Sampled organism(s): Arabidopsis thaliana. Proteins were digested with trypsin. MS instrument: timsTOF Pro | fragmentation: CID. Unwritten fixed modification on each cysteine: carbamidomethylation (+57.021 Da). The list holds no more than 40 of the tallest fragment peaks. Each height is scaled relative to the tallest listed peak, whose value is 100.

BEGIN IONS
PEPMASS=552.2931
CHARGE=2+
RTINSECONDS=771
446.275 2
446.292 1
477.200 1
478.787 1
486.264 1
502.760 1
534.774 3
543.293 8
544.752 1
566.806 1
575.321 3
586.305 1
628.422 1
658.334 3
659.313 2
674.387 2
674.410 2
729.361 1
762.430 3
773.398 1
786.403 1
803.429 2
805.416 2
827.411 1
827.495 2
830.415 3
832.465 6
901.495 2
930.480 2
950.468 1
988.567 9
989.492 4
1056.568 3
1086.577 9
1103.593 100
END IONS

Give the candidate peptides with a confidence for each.
DRASVEATVR
Match probability: 99%

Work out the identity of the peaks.
mz,ion
446.275,y4
575.321,y5
674.387,y6
832.465,y8
988.567,y9
658.334,b6
729.361,b7
830.415,b8
486.264,y9-NH3++
543.293,p-H2O++
1103.593,p

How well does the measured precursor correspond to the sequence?
Referenced to the computed m/z of 552.2938, the error is -1.3 ppm.

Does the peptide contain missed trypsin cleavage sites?
The sequence shows 1: after R2.

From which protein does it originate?
Zinc finger CCCH domain-containing protein 32 (At2g47850, Q84W91), residues 73 to 82.

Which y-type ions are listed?
y4, y5, y6, y8 and y9.